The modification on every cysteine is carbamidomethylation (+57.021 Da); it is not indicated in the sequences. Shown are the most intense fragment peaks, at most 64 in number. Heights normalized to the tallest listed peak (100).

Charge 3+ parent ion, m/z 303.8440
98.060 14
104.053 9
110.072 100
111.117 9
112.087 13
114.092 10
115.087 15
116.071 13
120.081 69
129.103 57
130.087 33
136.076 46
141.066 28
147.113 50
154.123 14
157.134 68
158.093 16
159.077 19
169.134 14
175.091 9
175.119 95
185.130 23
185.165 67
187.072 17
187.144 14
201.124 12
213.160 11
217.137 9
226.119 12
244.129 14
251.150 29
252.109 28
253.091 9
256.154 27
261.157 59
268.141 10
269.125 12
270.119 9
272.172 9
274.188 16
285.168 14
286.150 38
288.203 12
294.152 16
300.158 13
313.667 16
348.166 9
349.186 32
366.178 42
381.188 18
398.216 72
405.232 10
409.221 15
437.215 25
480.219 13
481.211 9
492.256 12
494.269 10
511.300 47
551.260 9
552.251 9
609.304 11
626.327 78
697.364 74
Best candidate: VLADLHNK
Posterior probability: 99%
Mods: none
Monoisotopic mass: 908.5080 Da
Precursor error: +2.4 ppm
Share of listed intensity explained: 62%
Bond coverage: 6 of 7
Source protein: Lipase domain-containing protein (A0A8R1WH84)
Location: 166-173
Species: Bombyx mori
Order not shown by the fragments: V1-L2
Assigned peaks: y(1) 147.113 | y(2) 261.157 | y(3) 398.216 | y(4) 511.300 | y(4)++ 256.154 | y(5) 626.327 | y(5)++ 313.667 | y(6) 697.364 | y(6)++ 349.186 | b(2) 213.160 | y(1)-H2O 129.103 | y(1)-NH3 130.087 | y(2)-NH3 244.129 | y(3)-NH3 381.188 | y(4)-NH3 494.269 | y(5)-NH3 609.304 | a(2) 185.165 | int LA-CO 157.134 | int AD-CO 159.077 | int LA 185.130 | int AD 187.072 | int LH 251.150 | int HN 252.109 | int LAD 300.158 | int DLH 366.178 | int ADLH 437.215 | int DLHN 480.219 | immonium H 110.072

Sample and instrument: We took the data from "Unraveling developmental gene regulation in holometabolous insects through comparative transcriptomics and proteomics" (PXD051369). Material from Bombyx mori was analysed. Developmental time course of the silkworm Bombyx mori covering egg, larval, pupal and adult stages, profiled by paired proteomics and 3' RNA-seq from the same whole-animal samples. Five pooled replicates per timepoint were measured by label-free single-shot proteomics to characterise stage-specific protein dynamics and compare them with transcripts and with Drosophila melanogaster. The sample: material: whole animal; time: pupa, day 3 post-pupation; stage: pupa. Peptides were generated by digestion with trypsin. Data were collected with HCD fragmentation on Orbitrap Exploris 480.